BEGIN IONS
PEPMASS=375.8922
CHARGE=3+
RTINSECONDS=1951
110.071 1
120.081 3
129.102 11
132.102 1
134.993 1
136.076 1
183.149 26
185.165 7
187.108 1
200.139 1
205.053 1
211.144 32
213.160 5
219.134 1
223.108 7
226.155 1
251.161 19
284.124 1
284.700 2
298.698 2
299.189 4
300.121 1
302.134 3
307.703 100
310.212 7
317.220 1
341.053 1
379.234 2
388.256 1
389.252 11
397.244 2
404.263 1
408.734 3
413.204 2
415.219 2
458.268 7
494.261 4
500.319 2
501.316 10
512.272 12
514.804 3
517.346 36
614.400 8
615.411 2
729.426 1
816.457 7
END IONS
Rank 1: PLVSDPKRTI, probability 0.99
Formula: C50H88N14O15; Calculated mass: 1124.6554 Da; Precursor mass error: -0.5 ppm; Explained intensity: 81%; Backbone bonds with an ion: 8 of 9; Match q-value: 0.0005; Source protein: Peroxiredoxin-1 (PRDX1, Q06830); Residues: 103-112
Peak identities: 132.10 is y1 | 389.25 is y3 | 517.35 is y4 | 614.40 is y5 | 307.70 is y5++ | 729.43 is y6 | 816.46 is y7 | 408.73 is y7++ | 458.27 is y8++ | 514.80 is y9++ | 211.14 is b2 | 310.21 is b3 | 397.24 is b4 | 512.27 is b5 | 500.32 is y4-NH3 | 298.70 is y5-H2O++ | 299.19 is y5-NH3++ | 379.23 is b4-H2O | 494.26 is b5-H2O | 183.15 is a2 | 185.17 is internal-LV-CO | 187.11 is internal-VS | 213.16 is internal-LV | 226.16 is internal-PK | 284.12 is internal-VSD-H2O | 300.12 is internal-SDP | 302.13 is internal-VSD | 415.22 is internal-LVSD

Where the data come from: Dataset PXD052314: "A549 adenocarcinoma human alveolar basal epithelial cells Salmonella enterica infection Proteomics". Organisms in this study: Escherichia coli and Homo sapiens. Recorded for this sample: strain: A549; material: cells. These peptides were analyzed without prior protease digestion. Fragmentation: HCD; instrument: Orbitrap Exploris 480.